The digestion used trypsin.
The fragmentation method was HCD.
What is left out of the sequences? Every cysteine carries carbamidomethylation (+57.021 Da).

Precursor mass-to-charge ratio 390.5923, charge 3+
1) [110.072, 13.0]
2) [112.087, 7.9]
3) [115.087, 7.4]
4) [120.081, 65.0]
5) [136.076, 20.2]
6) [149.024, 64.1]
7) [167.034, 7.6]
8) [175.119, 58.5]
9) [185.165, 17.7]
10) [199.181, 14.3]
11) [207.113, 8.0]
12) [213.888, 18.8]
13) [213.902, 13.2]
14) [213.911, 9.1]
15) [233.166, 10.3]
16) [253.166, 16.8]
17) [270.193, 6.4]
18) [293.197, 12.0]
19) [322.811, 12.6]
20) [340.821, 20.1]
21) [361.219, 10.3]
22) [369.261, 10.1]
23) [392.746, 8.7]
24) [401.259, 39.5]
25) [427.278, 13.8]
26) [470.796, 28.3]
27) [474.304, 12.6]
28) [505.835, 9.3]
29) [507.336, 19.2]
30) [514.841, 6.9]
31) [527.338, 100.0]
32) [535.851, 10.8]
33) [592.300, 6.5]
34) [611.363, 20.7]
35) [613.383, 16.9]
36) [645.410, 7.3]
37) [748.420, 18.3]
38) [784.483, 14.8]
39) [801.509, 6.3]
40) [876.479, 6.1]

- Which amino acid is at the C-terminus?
  Arginine [R].

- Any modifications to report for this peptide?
  Nope.

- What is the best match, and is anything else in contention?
  VLRPFLLRR
Confidence: fairly high

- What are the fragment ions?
  112.087: immonium R-NH3
120.081: immonium F
175.119: y1
185.165: a2
270.193: internal LR
369.261: b3
392.746: y6-NH3^2+
401.259: y6^2+
427.278: y3-NH3
470.796: y7-NH3^2+
527.338: y8-NH3^2+
535.851: y8^2+
613.383: b5
784.483: y6-NH3
801.509: y6

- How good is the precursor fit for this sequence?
  The deviation from the calculated m/z of 390.5925 is -0.5 ppm.

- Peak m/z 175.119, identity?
  The signal at m/z 175.119 is annotated y1: the last residue (R), charge 1+.

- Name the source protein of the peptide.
  SWI/SNF-related matrix-associated actin-dependent regulator of chromatin subfamily A member 5 (SMARCA5, O60264, Homo sapiens), residues 387 to 395 (shared; other genes: 26).

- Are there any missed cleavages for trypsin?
  1 (after R8).